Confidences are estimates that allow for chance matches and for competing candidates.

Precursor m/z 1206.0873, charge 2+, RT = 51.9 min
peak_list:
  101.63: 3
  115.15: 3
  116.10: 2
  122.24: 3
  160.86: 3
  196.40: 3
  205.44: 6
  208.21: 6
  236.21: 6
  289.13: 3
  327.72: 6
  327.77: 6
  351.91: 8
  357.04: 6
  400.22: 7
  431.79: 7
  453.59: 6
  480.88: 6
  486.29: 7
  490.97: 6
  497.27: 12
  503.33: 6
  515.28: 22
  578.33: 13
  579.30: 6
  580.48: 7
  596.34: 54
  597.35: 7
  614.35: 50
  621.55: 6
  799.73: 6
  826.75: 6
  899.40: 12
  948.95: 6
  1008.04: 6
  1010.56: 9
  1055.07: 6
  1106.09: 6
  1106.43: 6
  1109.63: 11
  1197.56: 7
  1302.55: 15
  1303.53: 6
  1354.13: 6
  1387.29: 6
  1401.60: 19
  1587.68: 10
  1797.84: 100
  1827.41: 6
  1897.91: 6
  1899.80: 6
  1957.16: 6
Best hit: GATLTAVPLWVSESYSTGEEASR
Confidence in the match: 0.60
Neutral mass: 2410.160 Da
Assigned peaks: 497.27 = b6-H2O | 515.28 = b6 | 596.34 = b7-H2O | 614.35 = b7 | 948.95 = y17++ | 1010.56 = b10 | 1109.63 = b11 | 1197.56 = prec-NH3++ | 1302.55 = y12 | 1401.60 = y13 | 1587.68 = y14 | 1797.84 = y16

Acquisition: Recorded for this sample: run type: standard. Fragmentation was done with HCD. No biological sample was used; the peptides were synthesised.